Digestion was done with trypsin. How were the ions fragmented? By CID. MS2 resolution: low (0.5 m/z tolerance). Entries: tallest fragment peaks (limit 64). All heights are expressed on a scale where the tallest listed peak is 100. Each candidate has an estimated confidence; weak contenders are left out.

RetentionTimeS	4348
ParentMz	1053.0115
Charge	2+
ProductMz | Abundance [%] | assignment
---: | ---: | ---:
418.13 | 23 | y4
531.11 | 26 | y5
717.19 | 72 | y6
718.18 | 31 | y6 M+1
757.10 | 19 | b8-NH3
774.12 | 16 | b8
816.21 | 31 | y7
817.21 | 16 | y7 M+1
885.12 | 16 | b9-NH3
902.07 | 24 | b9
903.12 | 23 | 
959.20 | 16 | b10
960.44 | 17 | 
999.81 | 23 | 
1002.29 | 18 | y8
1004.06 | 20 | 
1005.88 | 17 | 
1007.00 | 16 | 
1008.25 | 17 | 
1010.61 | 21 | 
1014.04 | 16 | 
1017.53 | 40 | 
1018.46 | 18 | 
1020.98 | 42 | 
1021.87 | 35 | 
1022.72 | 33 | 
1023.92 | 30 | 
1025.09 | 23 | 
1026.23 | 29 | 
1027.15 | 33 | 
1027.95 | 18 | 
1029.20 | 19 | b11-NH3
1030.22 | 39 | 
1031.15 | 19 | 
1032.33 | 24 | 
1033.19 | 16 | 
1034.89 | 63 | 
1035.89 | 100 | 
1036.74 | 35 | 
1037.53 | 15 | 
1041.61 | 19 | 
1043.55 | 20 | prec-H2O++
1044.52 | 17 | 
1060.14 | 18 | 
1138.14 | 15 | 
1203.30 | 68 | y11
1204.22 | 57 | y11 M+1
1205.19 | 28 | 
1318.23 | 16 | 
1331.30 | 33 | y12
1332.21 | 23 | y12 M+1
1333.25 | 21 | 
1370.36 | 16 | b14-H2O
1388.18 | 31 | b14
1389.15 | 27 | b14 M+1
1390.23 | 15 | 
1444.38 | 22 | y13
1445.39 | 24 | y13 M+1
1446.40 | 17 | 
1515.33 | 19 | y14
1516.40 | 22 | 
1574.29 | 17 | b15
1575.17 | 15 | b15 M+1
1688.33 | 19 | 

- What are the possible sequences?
  M[Oxidation]NAEGAALQGSGWVWLGVDK
Confidence: 0.99

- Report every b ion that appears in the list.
  b8, b9, b10, b14 and b15.

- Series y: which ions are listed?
  y4, y5, y6, y7, y8, y11, y12, y13 and y14.